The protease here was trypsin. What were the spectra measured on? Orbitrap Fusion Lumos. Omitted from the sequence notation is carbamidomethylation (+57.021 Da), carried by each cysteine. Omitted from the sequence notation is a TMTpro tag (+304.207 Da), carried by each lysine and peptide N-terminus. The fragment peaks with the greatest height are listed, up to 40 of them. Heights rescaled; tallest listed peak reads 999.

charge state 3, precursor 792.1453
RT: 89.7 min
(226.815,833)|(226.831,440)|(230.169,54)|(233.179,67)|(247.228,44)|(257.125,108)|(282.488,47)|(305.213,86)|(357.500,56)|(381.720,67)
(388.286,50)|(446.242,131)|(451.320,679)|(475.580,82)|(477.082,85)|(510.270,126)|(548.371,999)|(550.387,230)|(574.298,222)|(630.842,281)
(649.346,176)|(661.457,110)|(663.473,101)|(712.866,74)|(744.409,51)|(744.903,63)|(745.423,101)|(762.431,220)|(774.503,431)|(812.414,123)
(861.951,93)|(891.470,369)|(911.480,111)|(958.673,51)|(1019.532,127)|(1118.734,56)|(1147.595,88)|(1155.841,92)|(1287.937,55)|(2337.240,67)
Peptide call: SEQLEQQLQVLLLPK
Confidence: 99%
Formula: C95[13C]14H186N22[15N]4O31; Monoisotopic mass: 2373.4128 Da; Precursor error: +0.5 ppm; Intensity explained: 39%; Backbone bonds with an ion: 8 of 14; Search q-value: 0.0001
Peak assignments: 451.32: y1; 548.37: y2; 661.46: y3; 649.35: b3; 762.43: b4; 891.47: b5; 1019.53: b6; 1147.60: b7; 305.21: cleaved tag